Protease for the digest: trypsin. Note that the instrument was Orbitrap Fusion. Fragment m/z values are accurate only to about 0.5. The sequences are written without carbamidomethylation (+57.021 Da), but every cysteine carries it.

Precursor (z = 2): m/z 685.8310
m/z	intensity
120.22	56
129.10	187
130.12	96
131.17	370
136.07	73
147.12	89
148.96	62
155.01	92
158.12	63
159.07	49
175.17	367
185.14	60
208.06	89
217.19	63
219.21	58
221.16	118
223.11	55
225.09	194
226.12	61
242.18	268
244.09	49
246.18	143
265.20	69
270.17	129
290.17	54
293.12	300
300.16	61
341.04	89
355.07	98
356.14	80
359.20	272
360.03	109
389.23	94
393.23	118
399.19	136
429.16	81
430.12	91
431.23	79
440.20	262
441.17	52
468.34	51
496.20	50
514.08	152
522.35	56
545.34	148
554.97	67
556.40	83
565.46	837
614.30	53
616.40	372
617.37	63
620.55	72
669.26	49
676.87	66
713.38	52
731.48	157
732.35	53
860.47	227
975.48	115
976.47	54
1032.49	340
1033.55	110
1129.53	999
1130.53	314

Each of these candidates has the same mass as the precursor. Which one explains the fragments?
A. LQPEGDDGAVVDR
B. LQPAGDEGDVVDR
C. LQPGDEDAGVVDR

C
Number of matched b and y ions: 10 for A, 7 for B and 12 for C.

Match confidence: confident, 99%
Ion assignments:
175.17 → y1
290.17 → y2
389.23 → y3
545.34 → y5
616.40 → y6
731.48 → y7
860.47 → y8
975.48 → y9
1032.49 → y10
1129.53 → y11
565.46 → y11²⁺
242.18 → b2
158.12 → y1-NH3
713.38 → y7-H2O
556.40 → y11-H2O²⁺
225.09 → b2-NH3
676.87 → parent-H2O²⁺
617.37 → y6 13C
732.35 → y7 13C
976.47 → y9 13C
1033.55 → y10 13C
1130.53 → y11 13C